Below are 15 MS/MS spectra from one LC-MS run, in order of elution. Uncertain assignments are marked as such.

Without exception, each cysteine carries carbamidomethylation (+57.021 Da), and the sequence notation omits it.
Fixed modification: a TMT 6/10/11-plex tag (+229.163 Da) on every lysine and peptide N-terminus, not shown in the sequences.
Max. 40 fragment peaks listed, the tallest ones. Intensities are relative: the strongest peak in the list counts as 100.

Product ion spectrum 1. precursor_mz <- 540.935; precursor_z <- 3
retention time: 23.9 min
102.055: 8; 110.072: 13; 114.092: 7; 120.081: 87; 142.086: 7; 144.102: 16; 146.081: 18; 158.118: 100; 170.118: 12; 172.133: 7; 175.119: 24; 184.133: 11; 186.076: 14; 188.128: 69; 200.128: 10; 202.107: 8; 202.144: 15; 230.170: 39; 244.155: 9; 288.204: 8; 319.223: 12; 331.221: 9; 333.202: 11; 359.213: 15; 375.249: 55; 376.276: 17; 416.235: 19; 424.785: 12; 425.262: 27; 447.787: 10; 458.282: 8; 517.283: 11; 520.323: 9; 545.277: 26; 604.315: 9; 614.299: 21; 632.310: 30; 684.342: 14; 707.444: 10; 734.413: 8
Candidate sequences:
  GEESFGTGSDHIR	firm
Peak assignments: 102.055: E immonium | 110.072: H immonium | 120.081: F immonium | 175.119: y1 | 230.170: intact tag | 288.204: y2 | 416.235: b2 | 425.262: y3 | 517.283: a3 | 545.277: b3 | 604.315: a4 | 614.299: b4-H2O | 632.310: b4 | 684.342: y6

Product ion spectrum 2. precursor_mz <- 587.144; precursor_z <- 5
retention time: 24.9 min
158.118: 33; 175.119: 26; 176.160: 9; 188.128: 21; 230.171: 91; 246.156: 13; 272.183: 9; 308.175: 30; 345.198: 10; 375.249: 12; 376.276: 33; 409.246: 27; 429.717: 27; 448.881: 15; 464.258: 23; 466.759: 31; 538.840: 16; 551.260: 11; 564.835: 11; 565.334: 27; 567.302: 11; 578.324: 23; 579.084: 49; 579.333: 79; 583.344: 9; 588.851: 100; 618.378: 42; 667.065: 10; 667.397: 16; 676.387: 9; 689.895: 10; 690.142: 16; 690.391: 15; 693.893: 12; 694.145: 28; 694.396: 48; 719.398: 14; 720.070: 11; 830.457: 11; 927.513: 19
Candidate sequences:
  DKDDEKVEKPPDNQK selected as M+1	firm
Peak assignments: 230.171: intact tag | 345.198: b1 | 376.276: y1 | 409.246: b3(2+) | 464.258: y6(2+) | 466.759: b4(2+) | 583.344: prec-H2O(5+) | 618.378: y3 | 667.065: y11(3+) | 667.397: internal-KPPD | 830.457: y5 | 927.513: y6

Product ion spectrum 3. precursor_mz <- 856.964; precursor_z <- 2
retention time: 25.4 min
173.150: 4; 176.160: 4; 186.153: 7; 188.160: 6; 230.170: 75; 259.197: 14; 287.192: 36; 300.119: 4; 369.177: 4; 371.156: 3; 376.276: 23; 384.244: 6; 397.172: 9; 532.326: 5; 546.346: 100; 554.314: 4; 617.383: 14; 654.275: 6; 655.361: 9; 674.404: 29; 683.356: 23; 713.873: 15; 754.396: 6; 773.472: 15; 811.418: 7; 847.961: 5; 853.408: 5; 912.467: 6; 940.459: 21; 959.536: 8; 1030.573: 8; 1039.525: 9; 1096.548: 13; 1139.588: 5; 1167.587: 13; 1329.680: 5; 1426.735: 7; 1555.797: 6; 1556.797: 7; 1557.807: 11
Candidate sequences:
  GPP[Oxidation]GEAGEVGAP[Oxidation]GK	fair
Peak assignments: 230.170: intact tag | 259.197: a1 | 287.192: b1 | 300.119: internal-P[Oxidation]GE | 371.156: internal-P[Oxidation]GEA | 376.276: y1 | 384.244: b2 | 397.172: internal-PP[Oxidation]GE | 546.346: y3 | 554.314: b4 | 617.383: y4 | 655.361: a5 | 674.404: y5 | 683.356: b5 | 713.873: y13(2+) | 754.396: b6 | 773.472: y6 | 811.418: b7 | 847.961: prec-H2O(2+) | 912.467: a8 | 940.459: b8 | 959.536: y8 | 1030.573: y9 | 1039.525: b9 | 1096.548: b10 | 1139.588: a11 | 1167.587: b11 | 1329.680: y12 | 1426.735: y13

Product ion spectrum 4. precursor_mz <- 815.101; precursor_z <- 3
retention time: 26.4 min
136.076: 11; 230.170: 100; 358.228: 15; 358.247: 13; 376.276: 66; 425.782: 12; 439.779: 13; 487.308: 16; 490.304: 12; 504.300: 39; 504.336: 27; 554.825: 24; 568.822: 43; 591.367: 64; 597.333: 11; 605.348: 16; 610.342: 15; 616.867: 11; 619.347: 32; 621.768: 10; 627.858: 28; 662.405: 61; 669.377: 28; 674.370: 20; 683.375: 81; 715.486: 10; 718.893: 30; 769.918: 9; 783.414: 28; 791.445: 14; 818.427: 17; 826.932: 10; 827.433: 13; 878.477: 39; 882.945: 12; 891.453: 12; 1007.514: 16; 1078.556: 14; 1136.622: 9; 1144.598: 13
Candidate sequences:
  QKYEETQAESEASQK	fair
Peak assignments: 136.076: Y immonium | 230.170: intact tag | 358.228: b1 | 358.247: b2(2+) | 376.276: y1 | 439.779: b3(2+) | 487.308: y2-NH3 | 504.300: b4(2+) | 504.336: y2 | 568.822: b5(2+) | 591.367: y3 | 610.342: b6-H2O(2+) | 619.347: b6(2+) | 662.405: y4 | 674.370: b7-H2O(2+) | 683.375: b7(2+) | 715.486: b2 | 718.893: b8(2+) | 783.414: b9(2+) | 791.445: y5 | 826.932: b10(2+) | 827.433: b10(2+) iso1 | 878.477: y6 | 882.945: b11-NH3(2+) | 891.453: b11(2+) | 1007.514: y7 | 1078.556: y8

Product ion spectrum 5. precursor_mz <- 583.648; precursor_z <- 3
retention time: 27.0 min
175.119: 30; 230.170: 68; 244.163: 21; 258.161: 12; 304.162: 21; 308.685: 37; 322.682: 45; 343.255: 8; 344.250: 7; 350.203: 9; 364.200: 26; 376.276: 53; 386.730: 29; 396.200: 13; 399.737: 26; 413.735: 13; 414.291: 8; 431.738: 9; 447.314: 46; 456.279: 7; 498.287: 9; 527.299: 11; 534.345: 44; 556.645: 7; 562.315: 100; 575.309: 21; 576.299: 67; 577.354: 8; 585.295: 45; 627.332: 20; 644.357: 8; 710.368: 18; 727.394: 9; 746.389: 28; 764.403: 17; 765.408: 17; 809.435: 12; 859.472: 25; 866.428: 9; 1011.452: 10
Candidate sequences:
  REEM[Oxidation]VLD[Dehydrated]DSAK	tentative
  REEM[Oxidation]VLDD[Dehydrated]SAK	tentative
The fragments leave the site open.
Peak assignments under the best match: 230.170: intact tag | 258.161: b2(2+) | 322.682: b3(2+) | 376.276: y1 | 396.200: b4(2+) | 447.314: y2 | 498.287: b2-NH3 | 534.345: y3 | 562.315: prec-CH4SO(3+) | 627.332: b3-NH3 | 644.357: b3 | 727.394: b4-CH4SO | 746.389: y5 | 859.472: y6

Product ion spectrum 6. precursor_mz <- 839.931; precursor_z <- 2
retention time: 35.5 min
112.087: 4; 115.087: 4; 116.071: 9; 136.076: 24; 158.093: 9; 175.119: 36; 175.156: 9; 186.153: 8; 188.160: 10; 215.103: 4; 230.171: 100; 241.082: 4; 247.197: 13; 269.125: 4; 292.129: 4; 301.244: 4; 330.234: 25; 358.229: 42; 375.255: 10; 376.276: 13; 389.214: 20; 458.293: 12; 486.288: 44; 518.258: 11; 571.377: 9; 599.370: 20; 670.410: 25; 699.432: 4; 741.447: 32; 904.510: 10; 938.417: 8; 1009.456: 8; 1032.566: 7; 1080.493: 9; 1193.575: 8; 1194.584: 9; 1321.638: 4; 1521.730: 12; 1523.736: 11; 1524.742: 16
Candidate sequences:
  QQLAAYQEEAE[Methyl]R	good
Peak assignments: 112.087: R-NH3 immonium | 136.076: Y immonium | 158.093: y1-NH3 | 175.119: y1 | 215.103: internal-AE[Methyl] | 230.171: intact tag | 292.129: internal-YQ | 330.234: a1 | 358.229: b1 | 389.214: y3 | 458.293: a2 | 486.288: b2 | 518.258: y4 | 571.377: a3 | 599.370: b3 | 670.410: b4 | 741.447: b5 | 904.510: b6 | 938.417: y7 | 1009.456: y8 | 1032.566: b7 | 1080.493: y9 | 1193.575: y10 | 1194.584: y10 iso1 | 1321.638: y11

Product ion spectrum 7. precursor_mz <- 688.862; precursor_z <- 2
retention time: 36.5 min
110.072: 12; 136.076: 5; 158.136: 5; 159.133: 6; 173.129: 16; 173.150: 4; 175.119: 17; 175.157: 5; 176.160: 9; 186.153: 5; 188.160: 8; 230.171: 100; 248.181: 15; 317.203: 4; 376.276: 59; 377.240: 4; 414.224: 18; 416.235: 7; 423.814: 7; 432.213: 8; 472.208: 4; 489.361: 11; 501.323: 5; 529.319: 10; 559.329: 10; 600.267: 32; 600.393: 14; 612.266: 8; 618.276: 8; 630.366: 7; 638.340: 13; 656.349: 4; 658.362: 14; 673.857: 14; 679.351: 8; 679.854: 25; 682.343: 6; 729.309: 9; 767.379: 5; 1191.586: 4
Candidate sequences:
  FSQEEIK, carrying a calcium ion in place of two protons (+37.947 Da) at an undetermined site	good
Peak assignments: 230.171: intact tag | 376.276: y1 | 377.240: b1 | 489.361: y2 | 638.340: y3-H2O | 656.349: y3 | 679.854: prec-H2O(2+) | 767.379: y4-H2O

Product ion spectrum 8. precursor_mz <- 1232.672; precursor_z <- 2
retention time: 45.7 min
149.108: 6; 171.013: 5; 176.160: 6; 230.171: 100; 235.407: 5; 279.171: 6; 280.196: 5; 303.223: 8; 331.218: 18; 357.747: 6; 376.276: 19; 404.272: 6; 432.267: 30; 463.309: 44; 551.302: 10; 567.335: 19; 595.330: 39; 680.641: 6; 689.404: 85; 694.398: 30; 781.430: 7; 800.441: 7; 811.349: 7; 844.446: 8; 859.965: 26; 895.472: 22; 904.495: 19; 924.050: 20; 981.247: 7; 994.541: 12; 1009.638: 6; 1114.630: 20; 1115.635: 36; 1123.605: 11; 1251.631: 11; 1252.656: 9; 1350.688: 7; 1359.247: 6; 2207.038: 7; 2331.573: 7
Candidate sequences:
  TTYVSGGVQEVPLSQPESK	firm
Peak assignments: 230.171: intact tag | 303.223: a1 | 331.218: b1 | 376.276: y1 | 404.272: a2 | 432.267: b2 | 463.309: y2 | 567.335: a3 | 595.330: b3 | 689.404: y4 | 694.398: b4 | 781.430: b5 | 800.441: y5-NH3 | 895.472: b7 | 904.495: y6 | 994.541: b8 | 1114.630: y8

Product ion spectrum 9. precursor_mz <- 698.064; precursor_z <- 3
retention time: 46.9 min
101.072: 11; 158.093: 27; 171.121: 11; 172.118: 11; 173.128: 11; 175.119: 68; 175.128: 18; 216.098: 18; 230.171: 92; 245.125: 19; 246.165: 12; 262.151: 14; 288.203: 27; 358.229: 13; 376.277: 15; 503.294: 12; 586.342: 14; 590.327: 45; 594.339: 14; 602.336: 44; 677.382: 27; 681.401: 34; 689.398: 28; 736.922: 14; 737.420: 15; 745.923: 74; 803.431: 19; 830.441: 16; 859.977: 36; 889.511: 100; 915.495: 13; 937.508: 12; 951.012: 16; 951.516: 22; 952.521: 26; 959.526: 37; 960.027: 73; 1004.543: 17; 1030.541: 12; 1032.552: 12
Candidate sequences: no reliable match

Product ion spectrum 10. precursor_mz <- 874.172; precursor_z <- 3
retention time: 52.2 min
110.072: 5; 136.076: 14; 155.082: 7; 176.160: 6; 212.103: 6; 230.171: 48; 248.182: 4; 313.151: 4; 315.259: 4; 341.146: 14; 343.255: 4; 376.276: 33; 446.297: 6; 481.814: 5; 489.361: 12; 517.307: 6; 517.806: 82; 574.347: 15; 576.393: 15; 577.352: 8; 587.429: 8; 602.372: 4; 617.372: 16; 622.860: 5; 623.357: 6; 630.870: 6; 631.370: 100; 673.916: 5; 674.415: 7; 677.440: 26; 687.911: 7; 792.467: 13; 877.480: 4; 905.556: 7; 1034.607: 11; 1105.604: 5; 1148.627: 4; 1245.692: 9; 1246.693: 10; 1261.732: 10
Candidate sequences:
  KQGFDLNIPGGEIDTSLK selected as M+1	good
  KQGFDLNIPGEGIDTSLK selected as M+1	speculative
The order of two neighbouring residues is in doubt.
Peak assignments under the best match: 155.082: internal-PG | 212.103: internal-PGG | 230.171: intact tag | 341.146: internal-PGGE | 376.276: y1 | 489.361: y2 | 517.806: b5(2+) | 574.347: b6(2+) | 576.393: y3 | 587.429: b1 | 622.860: b7-NH3(2+) | 623.357: b7-NH3(2+) iso1 | 631.370: b7(2+) | 677.440: y4 | 687.911: b8(2+) | 792.467: y5 | 905.556: y6 | 1034.607: b5 | 1148.627: y9 | 1245.692: y10 | 1246.693: y10 iso1 | 1261.732: b7

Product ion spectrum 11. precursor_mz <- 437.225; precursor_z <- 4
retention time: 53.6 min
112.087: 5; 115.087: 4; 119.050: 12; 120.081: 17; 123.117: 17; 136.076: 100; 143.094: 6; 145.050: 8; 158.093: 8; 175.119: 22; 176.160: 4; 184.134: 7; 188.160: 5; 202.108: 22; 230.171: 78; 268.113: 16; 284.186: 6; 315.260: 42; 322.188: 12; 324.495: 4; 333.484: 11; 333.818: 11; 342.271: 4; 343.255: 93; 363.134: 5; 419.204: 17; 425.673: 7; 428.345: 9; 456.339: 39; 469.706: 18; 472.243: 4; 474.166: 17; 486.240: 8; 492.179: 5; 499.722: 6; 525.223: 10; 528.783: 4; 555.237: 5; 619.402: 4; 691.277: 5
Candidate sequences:
  LLYEANLPENFR plus a calcium ion in place of two protons (+37.947 Da), site not determined	good
Peak assignments: 112.087: R-NH3 immonium | 120.081: F immonium | 136.076: Y immonium | 158.093: y1-NH3 | 175.119: y1 | 230.171: intact tag | 315.260: a1 | 322.188: y2 | 343.255: b1 | 419.204: y3-NH3 | 428.345: a2 | 456.339: b2 | 492.179: internal-NLPE[Cation:Ca] | 499.722: y8(2+) | 555.237: y9-H2O(2+) | 619.402: b3

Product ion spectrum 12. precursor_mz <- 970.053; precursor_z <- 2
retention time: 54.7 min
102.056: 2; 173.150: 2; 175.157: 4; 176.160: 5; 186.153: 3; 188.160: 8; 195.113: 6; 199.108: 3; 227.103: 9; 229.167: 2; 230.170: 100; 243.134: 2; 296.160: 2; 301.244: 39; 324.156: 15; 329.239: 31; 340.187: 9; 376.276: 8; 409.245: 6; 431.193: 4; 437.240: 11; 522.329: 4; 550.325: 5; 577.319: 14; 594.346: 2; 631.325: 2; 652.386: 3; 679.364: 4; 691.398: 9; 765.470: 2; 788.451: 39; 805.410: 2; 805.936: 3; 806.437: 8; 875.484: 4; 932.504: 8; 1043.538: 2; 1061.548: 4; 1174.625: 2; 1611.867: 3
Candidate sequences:
  VPPELLEGSPPW[Dioxidation]K	good
Peak assignments: 102.056: E immonium | 195.113: internal-PP | 199.108: internal-PE-CO | 227.103: internal-PE | 230.170: intact tag | 243.134: internal-EL | 301.244: a1 | 324.156: internal-PPE | 329.239: b1 | 340.187: internal-PEL | 376.276: y1 | 437.240: internal-PPEL | 550.325: internal-PPELL | 577.319: y2-NH3 | 594.346: y2 | 652.386: b4 | 679.364: internal-PPELLE | 691.398: y3 | 765.470: b5 | 788.451: y4 | 805.936: y12(2+) | 875.484: y5 | 932.504: y6 | 1043.538: y7-H2O | 1061.548: y7 | 1174.625: y8

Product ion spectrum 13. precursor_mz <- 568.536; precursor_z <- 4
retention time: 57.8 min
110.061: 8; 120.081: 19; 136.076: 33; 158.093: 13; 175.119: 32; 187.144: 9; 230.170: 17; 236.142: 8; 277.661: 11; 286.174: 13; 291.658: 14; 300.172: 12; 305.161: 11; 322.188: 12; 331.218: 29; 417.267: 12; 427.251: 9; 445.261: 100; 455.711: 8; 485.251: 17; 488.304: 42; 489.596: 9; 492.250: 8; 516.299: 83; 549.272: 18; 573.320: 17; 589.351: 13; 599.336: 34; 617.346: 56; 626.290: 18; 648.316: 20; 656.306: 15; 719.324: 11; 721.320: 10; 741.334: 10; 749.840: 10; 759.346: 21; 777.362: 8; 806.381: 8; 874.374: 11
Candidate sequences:
  TNATITELVIGNEYYFR, carrying a calcium ion in place of two protons (+37.947 Da) at an undetermined site	good
Peak assignments: 120.081: F immonium | 136.076: Y immonium | 158.093: y1-NH3 | 175.119: y1 | 230.170: intact tag | 286.174: internal-ATI | 305.161: y2-NH3 | 322.188: y2 | 331.218: b1 | 417.267: a2 | 427.251: b2-H2O | 445.261: b2 | 485.251: y3 | 488.304: a3 | 516.299: b3 | 589.351: a4 | 599.336: b4-H2O | 617.346: b4 | 648.316: y4 | 656.306: y10(2+)

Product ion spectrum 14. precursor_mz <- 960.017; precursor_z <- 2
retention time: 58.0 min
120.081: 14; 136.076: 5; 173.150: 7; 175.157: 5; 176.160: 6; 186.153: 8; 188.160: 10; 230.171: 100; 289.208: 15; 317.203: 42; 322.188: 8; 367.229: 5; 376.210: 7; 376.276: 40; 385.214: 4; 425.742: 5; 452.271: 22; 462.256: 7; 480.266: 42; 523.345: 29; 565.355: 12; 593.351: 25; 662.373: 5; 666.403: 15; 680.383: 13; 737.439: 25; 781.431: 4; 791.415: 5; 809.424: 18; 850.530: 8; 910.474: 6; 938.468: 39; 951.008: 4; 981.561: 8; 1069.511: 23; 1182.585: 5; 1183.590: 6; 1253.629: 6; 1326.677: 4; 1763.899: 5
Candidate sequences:
  SYLSEEMIAE[Methyl]FK	good
Peak assignments: 120.081: F immonium | 136.076: Y immonium | 230.171: intact tag | 289.208: a1 | 317.203: b1 | 376.276: y1 | 452.271: a2 | 462.256: b2-H2O | 480.266: b2 | 523.345: y2 | 565.355: a3 | 593.351: b3 | 662.373: b4-H2O | 666.403: y3 | 680.383: b4 | 737.439: y4 | 781.431: a5 | 791.415: b5-H2O | 809.424: b5 | 850.530: y5 | 910.474: a6 | 938.468: b6 | 951.008: prec-H2O(2+) | 981.561: y6 | 1069.511: b7 | 1182.585: b8 | 1183.590: b8 iso1 | 1253.629: b9 | 1326.677: y9

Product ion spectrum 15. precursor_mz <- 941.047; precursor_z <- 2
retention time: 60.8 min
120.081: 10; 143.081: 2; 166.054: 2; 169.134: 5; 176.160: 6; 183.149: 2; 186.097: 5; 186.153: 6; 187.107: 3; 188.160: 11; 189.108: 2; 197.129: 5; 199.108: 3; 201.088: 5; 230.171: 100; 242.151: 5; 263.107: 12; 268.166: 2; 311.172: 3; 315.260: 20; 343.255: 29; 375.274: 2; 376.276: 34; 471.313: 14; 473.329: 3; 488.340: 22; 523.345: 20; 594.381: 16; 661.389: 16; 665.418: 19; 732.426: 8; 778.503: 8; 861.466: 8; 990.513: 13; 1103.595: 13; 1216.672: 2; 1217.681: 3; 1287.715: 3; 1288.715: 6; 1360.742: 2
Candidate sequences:
  IQW[Trp->Kynurenin]AEELIAAFK	good
Peak assignments: 120.081: F immonium | 143.081: internal-AA | 201.088: internal-AE | 230.171: intact tag | 315.260: a1 | 343.255: b1 | 376.276: y1 | 471.313: b2 | 523.345: y2 | 594.381: y3 | 661.389: b3 | 665.418: y4 | 732.426: b4 | 778.503: y5 | 861.466: b5 | 990.513: b6 | 1103.595: b7 | 1216.672: b8 | 1217.681: b8 iso1 | 1287.715: b9

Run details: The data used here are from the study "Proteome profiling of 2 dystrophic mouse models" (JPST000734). Taxon: Mus musculus. Recorded for this sample: strain: C57BL/6 background; material: tibialis anterior muscle; health: mixed: healthy and Duchenne muscular dystrophy models; time: 16 weeks of age; multiplexed genotypes: wild type, mdx, mdx52 (3 mice each); fraction: IEF fraction 53. The peptides result from digestion with trypsin. Instrument: Q Exactive; fragmentation: HCD.